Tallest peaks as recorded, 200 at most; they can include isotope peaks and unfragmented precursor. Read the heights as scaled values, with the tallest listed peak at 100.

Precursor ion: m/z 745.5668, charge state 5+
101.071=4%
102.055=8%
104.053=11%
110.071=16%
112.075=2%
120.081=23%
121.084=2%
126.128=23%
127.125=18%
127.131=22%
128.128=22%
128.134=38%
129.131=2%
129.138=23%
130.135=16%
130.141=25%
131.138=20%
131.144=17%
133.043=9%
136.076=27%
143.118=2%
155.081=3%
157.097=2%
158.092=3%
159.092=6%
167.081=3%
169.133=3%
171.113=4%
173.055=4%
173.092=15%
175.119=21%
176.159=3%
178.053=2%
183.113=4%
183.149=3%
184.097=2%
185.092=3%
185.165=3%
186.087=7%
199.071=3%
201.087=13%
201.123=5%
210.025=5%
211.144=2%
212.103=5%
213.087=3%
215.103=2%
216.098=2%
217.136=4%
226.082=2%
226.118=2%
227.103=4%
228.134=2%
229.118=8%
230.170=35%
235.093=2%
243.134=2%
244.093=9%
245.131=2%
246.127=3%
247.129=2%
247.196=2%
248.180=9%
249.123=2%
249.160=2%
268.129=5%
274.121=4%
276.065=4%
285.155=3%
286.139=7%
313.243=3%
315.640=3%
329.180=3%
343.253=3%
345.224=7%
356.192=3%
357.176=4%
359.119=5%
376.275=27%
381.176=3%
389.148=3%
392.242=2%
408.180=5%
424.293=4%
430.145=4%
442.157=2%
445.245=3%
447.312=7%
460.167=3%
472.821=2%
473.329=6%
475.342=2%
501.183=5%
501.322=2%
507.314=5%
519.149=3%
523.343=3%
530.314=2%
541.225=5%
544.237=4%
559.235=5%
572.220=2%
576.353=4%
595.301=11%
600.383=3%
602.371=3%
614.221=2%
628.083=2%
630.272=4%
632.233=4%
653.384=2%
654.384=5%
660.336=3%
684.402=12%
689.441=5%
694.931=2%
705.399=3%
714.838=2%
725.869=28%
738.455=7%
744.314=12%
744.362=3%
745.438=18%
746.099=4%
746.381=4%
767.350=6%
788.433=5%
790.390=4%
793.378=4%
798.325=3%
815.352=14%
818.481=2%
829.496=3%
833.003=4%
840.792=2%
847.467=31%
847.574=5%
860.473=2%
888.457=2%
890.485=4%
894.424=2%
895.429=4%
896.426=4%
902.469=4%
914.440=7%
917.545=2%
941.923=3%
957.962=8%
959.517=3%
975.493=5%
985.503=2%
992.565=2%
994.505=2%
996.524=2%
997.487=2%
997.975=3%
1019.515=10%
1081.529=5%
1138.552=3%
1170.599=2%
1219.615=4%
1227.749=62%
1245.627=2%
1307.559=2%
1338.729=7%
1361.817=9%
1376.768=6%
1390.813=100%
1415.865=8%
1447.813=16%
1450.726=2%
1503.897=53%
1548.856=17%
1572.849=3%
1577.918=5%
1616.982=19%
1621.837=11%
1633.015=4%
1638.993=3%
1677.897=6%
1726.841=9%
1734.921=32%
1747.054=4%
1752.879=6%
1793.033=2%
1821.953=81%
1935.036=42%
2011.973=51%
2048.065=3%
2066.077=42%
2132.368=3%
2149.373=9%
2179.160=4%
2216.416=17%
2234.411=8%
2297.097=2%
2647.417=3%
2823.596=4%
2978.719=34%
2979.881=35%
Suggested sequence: AEGSDVANAVLDGADC[Carbamidomethyl]IMLSGETAK[TMT6plex]GDYPLEAVR
Posterior probability: 99%
Not ruled out: -
Calculated mass: 3722.7970 Da
Mass error: +0.2 ppm
Source protein: Pyruvate kinase PKM (PKM, P14618)
Neutral mass: 3722.798 Da
Residues whose order the peaks leave open: A1-E2, G3-D5, N8-A9, V10-C16, G26-D27, P29-E31, A32-V33
Matched peaks: E immonium at 102.055; M immonium at 104.053; reporter at 126.128; reporter at 127.125; reporter at 127.131; reporter at 128.128; reporter at 128.134; reporter at 129.131; reporter at 129.138; reporter at 130.135; reporter at 130.141; reporter at 131.138; reporter at 131.144; C(cam) immonium at 133.043; Y immonium at 136.076; y1-NH3 at 158.092; a2 at 173.092; y1 at 175.119; b2 at 201.087; intact tag at 230.170; DGA internal at 244.093; VAN internal at 285.155; DVA internal at 286.139; y3 at 345.224; VANA internal at 356.192; LDGA internal at 357.176; DGAD internal at 359.119; DC[Carbamidomethyl]I internal at 389.148; b5-H2O at 442.157; IMLS internal at 445.245; b5 at 460.167; K[TMT6plex]GD internal at 530.314; b6-H2O at 541.225; b6 at 559.235; b7 at 630.272; y6 at 684.402; b9-NH3 at 798.325; b9 at 815.352; y7 at 847.467; y15-H2O++ at 902.469; y16-NH3++ at 959.517; y9 at 1019.515; y10 at 1376.768; y11 at 1447.813; y12 at 1548.856; y13 at 1677.897; y14 at 1734.921; y15 at 1821.953; y16 at 1935.036; y17-H2O at 2048.065; y17 at 2066.077; y18 at 2179.160

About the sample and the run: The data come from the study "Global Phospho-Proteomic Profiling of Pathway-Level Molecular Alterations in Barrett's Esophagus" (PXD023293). Source organism: Homo sapiens. Conditions of this sample: material: esophageal biopsy; multiplexed: Barrett's esophagus, paired adjacent normal and non-Barrett's control biopsies. Enzymatic digestion was performed using trypsin. The data come from Q Exactive HF-X. These are deconvoluted peaks, so an ion of higher charge, the precursor included, can appear at its 1+ m/z.